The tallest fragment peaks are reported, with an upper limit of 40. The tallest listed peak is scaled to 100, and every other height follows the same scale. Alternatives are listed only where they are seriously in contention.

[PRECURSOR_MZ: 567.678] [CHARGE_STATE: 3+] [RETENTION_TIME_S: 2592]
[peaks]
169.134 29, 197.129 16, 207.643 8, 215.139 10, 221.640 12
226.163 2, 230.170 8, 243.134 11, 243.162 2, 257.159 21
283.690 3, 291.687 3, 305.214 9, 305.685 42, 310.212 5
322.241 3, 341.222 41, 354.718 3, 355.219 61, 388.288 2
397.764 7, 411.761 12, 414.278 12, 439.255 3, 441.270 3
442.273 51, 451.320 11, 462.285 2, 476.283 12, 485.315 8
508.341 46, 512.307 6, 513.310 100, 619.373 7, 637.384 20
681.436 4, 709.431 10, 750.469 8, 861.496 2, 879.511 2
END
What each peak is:
169.134	internal-PV-CO
197.129	internal-PV
215.139	internal-LE-CO
221.640	b1++
226.163	y1++
243.134	internal-LE
257.159	b2++
305.214	cleaved tag
305.685	b3++
310.212	internal-PVL
355.219	b4++
411.761	b5++
414.278	a1
439.255	internal-PVLE
442.273	b1
451.320	y1
476.283	b6++
485.315	a2
508.341	y2
513.310	b2
619.373	y3-H2O
637.384	y3
681.436	a4
709.431	b4
750.469	y4
861.496	y5-H2O
879.511	y5
Sequences that fit:
1) (+304.21)-HAPVLELEGK(+304.21) (almost certain, 99%)
Modified residues: a TMTpro tag on the N-terminus and a TMTpro tag on K10
Chemical formula: C65[13C]14H131N15[15N]4O21
Calculated monoisotopic mass: 1700.0118 Da
Explained intensity: 85%
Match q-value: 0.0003
Source protein: Adenylyl cyclase-associated protein 2 (Cap2, P52481)
Location: 321-330
Organism: Rattus norvegicus
Neutral mass: 1700.012 Da

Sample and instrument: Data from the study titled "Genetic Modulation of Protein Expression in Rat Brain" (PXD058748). The material is from Rattus norvegicus. Conditions of this sample: material: whole brain. Digestion was done with trypsin. Data were collected with HCD fragmentation on Orbitrap Fusion.